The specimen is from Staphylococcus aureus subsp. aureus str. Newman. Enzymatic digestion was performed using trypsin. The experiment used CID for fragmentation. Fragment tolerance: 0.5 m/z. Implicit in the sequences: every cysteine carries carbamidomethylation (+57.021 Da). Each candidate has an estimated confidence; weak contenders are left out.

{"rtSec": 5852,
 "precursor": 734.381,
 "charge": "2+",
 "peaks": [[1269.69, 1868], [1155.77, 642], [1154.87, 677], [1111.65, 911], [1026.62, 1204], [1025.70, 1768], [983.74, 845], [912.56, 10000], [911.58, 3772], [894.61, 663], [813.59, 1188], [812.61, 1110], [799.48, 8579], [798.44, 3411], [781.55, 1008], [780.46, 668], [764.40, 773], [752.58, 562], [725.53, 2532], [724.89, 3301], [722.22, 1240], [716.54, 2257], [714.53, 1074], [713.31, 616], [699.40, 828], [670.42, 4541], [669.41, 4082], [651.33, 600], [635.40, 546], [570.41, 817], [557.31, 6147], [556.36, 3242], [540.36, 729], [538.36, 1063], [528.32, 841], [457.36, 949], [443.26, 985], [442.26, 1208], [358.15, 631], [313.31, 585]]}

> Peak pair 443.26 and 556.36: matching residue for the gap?
The step is 113.10; leucine or isoleucine (L/I) has residue mass 113.08 and matches it.

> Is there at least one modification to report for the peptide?
Yes, the peptide carries a heavy SILAC label on R12.

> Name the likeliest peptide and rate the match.
#1 VVDEILELDEQR[+10.0083] (high)

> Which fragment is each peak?
m/z 313.31: y2
m/z 442.26: y3
m/z 443.26: b4
m/z 528.32: a5
m/z 538.36: b5-H2O
m/z 540.36: y4-NH3
m/z 556.36: b5
m/z 557.31: y4
m/z 635.40: y10^2
m/z 651.33: b6-H2O
m/z 669.41: b6
m/z 670.42: y5
m/z 724.89: prec-H2O^2
m/z 780.46: b7-H2O
m/z 798.44: b7
m/z 799.48: y6
m/z 894.61: y7-H2O
m/z 911.58: b8
m/z 912.56: y7
m/z 1025.70: y8
m/z 1026.62: b9
m/z 1269.69: y10